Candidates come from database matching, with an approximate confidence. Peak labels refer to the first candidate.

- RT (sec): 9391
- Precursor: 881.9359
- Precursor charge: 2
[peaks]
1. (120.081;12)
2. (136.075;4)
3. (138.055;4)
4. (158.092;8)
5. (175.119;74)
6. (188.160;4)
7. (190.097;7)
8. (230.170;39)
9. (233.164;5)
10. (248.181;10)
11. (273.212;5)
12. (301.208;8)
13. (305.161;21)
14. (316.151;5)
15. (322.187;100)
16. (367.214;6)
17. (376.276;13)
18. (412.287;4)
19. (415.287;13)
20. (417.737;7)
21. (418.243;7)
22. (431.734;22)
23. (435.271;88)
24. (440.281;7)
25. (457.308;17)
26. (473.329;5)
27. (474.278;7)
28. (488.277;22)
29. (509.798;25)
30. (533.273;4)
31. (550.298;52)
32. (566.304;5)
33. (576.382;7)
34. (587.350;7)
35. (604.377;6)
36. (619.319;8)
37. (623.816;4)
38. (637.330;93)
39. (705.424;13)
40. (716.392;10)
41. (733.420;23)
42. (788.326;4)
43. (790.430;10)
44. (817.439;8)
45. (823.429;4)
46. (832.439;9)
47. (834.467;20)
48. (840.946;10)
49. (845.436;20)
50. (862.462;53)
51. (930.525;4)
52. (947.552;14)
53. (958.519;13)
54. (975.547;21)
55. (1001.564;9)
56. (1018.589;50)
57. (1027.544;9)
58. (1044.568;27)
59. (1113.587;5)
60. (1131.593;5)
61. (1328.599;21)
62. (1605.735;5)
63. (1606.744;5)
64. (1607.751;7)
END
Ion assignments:
mz,ion
120.081,F immonium
158.092,y1-NH3
175.119,y1
230.170,intact tag
273.212,a1
301.208,b1
305.161,y2-NH3
316.151,int SDL
322.187,y2
418.243,y3-NH3
435.271,y3
440.281,b2-NH3
457.308,b2
488.277,b6²⁺
533.273,y4-NH3
550.298,y4
576.382,a3
587.350,b3-NH3
604.377,b3
619.319,y5-H2O
637.330,y5
705.424,a4
716.392,b4-NH3
733.420,b4
788.326,y6
834.467,a5
845.436,b5-NH3
862.462,b5
947.552,a6
958.519,b6-NH3
975.547,b6
1328.599,b9
Candidate: [+229.1629]-ARFEELC[+47.9847]SDLFR, 90%
Modified residues: a TMT 6/10/11-plex tag on the N-terminus and trioxidation on C7 | Calculated monoisotopic mass: 1761.8559 Da | Precursor mass error: +0.8 ppm | Measured neutral mass: 1761.857 Da | Residues whose order the peaks leave open: none

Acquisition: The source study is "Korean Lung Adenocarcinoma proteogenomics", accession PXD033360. Taxonomy: Homo sapiens. The digestion used trypsin. Mass spectrometer Q Exactive, fragmentation HCD.